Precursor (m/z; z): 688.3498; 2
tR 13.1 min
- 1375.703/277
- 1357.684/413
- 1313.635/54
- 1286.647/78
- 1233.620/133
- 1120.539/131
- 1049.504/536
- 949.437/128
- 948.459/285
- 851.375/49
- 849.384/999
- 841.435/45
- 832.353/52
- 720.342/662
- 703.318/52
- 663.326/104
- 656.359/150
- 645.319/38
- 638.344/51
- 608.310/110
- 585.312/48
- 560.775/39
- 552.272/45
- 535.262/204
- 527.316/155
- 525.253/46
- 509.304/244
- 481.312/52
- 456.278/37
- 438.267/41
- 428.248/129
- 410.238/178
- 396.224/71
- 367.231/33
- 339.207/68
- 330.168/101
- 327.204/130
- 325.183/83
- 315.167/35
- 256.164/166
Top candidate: AALATVEGQSC[Carbamidomethyl]LR - very strong
Modifications: carbamidomethylation on C11
Molecular formula: C56H98N18O20S
Error: -5.4 ppm
Share of listed intensity explained: 75%
Bonds covered: 8 of 12
Precursor neutral mass: 1374.685 Da
Annotated peaks: b(3) at 256.164, b(4) at 327.204, b(5)-H2O at 410.238, b(5) at 428.248, b(6)-H2O at 509.304, y(9)++ at 525.253, b(6) at 527.316, y(4) at 535.262, y(10)++ at 560.775, y(11)-H2O++ at 608.310, b(7)-H2O at 638.344, b(7) at 656.359, y(5) at 663.326, y(6)-NH3 at 703.318, y(6) at 720.342, y(7)-NH3 at 832.353, b(9) at 841.435, y(7) at 849.384, y(8) at 948.459, y(9) at 1049.504, y(10) at 1120.539, y(11) at 1233.620, y(12)-H2O at 1286.647

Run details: The sample was sourced from Akkermansia muciniphila ATCC BAA-835. Experimental condition: strain: ATCC BAA-835; treatment: monoculture; medium: BHI base medium; material: cell pellet; time: 24 h. The proteins were cleaved with trypsin. Which instrument? timsTOF Pro.